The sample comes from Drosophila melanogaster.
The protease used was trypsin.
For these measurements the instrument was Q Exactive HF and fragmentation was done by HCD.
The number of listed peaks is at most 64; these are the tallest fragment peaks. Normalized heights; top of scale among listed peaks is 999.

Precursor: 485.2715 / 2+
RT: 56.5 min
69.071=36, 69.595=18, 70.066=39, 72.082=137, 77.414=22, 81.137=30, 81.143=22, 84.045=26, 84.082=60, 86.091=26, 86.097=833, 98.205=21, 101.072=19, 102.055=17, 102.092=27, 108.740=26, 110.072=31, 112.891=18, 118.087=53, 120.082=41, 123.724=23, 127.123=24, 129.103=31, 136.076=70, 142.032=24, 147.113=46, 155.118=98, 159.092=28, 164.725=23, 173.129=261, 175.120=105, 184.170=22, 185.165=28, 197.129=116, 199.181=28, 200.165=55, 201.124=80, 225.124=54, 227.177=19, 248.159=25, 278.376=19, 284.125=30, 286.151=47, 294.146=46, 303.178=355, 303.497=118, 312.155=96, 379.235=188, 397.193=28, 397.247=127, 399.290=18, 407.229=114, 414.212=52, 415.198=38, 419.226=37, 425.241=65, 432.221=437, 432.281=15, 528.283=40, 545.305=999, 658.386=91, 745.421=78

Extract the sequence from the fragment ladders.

Precursor: m/z 485.2715; charge: 2+; neutral mass: 968.528 Da.

The y ions, taken from the C-terminus, build up from water plus a proton (19.018):
y1 175.120: +156.102 = R
y2 303.178: +128.058 = Q
y3 432.221: +129.043 = E
y4 545.305: +113.084 = L/I
y5 658.386: +113.081 = L/I
y6 745.421: +87.035 = S
Final y -> MH+: 224.11 = a gap that this step does not resolve

The b ladder begins at 1.007 (a proton) and is read from the N-terminus:
b 225.124: +224.117 = a gap that this step does not resolve
b 312.155: +87.031 = S
b 425.241: +113.086 = L/I

Reading, N- to C-terminus: [224.117 Da]SLLEQR (unresolved stretches are given as masses). Each L may be isoleucine.

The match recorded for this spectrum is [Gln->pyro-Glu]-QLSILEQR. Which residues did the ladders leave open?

224.117: [Gln->pyro-Glu]-QL, 224.116 by calculation
Total: 968.529 Da calculated, 968.528 Da from the precursor.

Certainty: very high
Fragment matches: {"84.045": "a1", "86.097": "L/I immonium", "101.072": "Q immonium", "102.055": "E immonium", "173.129": "int. LS-CO", "175.120": "y1", "197.129": "a2", "199.181": "int. IL-CO", "201.124": "int. LS", "225.124": "b2", "227.177": "int. IL", "286.151": "y2-NH3", "294.146": "b3-H2O", "303.178": "y2", "312.155": "b3", "397.247": "a4", "407.229": "b4-H2O", "414.212": "y3-H2O", "415.198": "y3-NH3", "425.241": "b4", "432.221": "y3", "528.283": "y4-NH3", "545.305": "y4", "658.386": "y5", "745.421": "y6"}